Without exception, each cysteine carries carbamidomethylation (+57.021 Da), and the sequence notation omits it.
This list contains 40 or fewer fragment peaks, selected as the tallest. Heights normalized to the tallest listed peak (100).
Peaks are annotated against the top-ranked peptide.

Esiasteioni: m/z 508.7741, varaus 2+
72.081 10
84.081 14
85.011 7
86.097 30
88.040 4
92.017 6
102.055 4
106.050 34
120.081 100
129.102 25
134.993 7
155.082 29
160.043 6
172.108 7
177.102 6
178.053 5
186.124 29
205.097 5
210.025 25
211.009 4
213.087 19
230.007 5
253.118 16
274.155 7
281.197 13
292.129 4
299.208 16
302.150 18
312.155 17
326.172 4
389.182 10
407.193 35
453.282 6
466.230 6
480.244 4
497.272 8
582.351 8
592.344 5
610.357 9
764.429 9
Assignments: {"y1": 106.050, "y2": 253.118, "y4": 407.193, "b2": 186.124, "b3": 299.208, "b6": 610.357, "b8": 764.429, "y1-18": 88.040, "y3-18": 292.129, "y4-18": 389.182, "b3-18": 281.197, "b6-18": 592.344, "PG internal": 155.082, "GF-28 internal": 177.102, "GF internal": 205.097, "PD internal": 213.087, "PGF internal": 302.150, "PDV internal": 312.155, "IPD internal": 326.172, "PDVPG internal": 466.230, "imm(V)": 72.081, "imm(K-17)": 84.081, "imm(L/I)": 86.097, "imm(F)": 120.081}
Sequence: GKIPDVPGFS (confidence 0.99)
Modified residues: none
Molecular formula: C47H73N11O14
Calculated monoisotopic mass: 1015.5338 Da
Cleavages seen: 5 of 9
Protein match: Arginase-1 (ARG1, P05089)
Observed mass: 1015.534 Da
Cleavage: one end was not made by the enzyme
Residues whose order the peaks leave open: G1-K2, P4-V6, P7-G8

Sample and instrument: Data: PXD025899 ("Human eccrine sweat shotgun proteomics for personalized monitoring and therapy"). The analysed material came from Homo sapiens. The proteins underwent trypsin digestion. Mass spectrometer used: Q Exactive Plus. The peak lists were processed by MaxQuant, which moves fragments of known charge to their 1+ m/z.